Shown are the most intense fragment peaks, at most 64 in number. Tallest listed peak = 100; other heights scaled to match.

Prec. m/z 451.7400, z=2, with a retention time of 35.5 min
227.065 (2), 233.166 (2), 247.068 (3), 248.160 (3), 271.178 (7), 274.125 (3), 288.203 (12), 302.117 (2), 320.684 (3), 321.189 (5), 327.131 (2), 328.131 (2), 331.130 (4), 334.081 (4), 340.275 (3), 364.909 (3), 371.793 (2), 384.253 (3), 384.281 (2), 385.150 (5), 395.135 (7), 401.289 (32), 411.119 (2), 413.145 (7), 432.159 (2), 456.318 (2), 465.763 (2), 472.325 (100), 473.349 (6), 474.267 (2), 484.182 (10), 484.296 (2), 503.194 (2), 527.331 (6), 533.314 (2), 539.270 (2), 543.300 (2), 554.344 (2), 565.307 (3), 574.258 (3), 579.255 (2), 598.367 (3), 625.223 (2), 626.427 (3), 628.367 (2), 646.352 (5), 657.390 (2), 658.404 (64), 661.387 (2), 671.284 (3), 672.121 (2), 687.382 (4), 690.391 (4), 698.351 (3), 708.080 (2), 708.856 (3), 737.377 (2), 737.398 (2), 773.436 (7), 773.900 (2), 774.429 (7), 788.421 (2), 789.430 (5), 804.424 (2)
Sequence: EDWAILR 0.99
PTMs: none
Calculated mass: 901.4658 Da
Precursor error: -0.4 ppm
Intensity explained: 61%
Backbone bonds with an ion: 5 of 6
Source protein: NADH-quinone oxidoreductase (nuoG, Q57DU5)
Organism: Brucella abortus
Order taken from the database: L6-R7
Peak assignments: {"472.325": "y4", "658.404": "y5", "401.289": "y3", "288.203": "y2", "484.182": "b4-H2O", "773.436": "y6", "413.145": "b3-H2O", "271.178": "y2-NH3", "321.189": "y5-NH3 2+", "227.065": "b2-H2O"}

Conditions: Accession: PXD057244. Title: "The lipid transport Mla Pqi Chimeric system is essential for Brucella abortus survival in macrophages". This one is from Brucella abortus. The proteins underwent trypsin digestion. What were the spectra measured on? timsTOF Pro.